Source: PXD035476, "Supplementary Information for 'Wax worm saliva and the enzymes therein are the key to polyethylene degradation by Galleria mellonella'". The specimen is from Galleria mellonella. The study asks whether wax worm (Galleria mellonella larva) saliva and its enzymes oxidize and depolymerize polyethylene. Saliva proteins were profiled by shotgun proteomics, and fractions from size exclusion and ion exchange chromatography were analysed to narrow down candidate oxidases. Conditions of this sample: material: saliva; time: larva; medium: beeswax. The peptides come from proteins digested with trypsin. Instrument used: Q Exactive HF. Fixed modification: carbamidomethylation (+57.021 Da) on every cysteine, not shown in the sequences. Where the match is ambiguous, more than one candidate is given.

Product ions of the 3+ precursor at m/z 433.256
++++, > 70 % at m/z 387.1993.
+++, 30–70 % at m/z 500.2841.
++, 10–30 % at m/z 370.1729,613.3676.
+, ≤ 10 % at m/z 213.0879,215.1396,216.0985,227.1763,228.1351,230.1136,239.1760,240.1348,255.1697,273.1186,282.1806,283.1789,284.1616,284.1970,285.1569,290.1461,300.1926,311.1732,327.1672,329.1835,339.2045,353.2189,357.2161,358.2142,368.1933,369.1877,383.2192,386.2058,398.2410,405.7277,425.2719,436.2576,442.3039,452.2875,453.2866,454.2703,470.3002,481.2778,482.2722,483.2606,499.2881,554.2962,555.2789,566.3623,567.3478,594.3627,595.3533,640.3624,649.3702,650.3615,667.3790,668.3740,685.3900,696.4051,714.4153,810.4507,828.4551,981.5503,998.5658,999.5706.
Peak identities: internal PD 213.09, internal TL 215.14, internal NT 216.10, internal LI 227.18, internal LN 228.14, y2-17 273.12, b3-18 282.18, internal LGL 284.20, internal GLN 285.16, y2 290.15, b3 300.19, internal LNT-18 311.17, internal LNT 329.18, b4-18 339.20, b4 357.22, y3-18 369.19, y3-17 370.17, internal GLNT 386.21, y3 387.20, internal LGLN 398.24, y7-18^2 405.73, a5 442.30, b5-18 452.29, b5 470.30, y4-18 482.27, y4-17 483.26, y4 500.28, y5-18 595.35, y5 613.37, b7-18 667.38, b7 685.39, y6-18 696.41, y6 714.42, y7-18 810.45, y7 828.46, y9 998.57, y9 isotope 999.57
Hits:
#1 SVLGLNTLIPDR: 99%
Share of listed intensity explained: 81%; Backbone bonds with an ion: 8 of 11; Precursor neutral mass: 1296.746 Da; Residues the ladder does not order: S1-L3, D11-R12